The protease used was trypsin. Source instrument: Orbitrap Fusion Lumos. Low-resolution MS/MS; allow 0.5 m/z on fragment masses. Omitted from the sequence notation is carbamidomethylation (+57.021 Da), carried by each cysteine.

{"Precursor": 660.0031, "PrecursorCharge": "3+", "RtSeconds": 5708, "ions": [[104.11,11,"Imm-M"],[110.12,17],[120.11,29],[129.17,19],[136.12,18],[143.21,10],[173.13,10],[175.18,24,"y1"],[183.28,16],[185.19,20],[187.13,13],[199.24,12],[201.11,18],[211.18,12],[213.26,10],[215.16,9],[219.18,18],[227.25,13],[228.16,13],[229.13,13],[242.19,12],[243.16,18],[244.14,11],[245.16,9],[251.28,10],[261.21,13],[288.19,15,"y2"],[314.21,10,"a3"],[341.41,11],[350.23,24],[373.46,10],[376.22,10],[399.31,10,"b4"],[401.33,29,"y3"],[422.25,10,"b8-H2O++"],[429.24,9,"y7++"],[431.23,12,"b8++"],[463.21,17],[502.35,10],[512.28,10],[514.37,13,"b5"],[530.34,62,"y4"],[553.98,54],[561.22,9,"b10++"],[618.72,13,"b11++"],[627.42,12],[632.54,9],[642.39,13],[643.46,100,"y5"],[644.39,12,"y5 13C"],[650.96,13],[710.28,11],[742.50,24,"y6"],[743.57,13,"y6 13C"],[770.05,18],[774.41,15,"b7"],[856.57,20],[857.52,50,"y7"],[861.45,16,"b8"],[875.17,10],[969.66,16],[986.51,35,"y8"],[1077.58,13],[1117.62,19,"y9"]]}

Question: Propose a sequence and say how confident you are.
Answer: VNKGDM(ox)LSMEDVLEILR
Chance of being right: 95%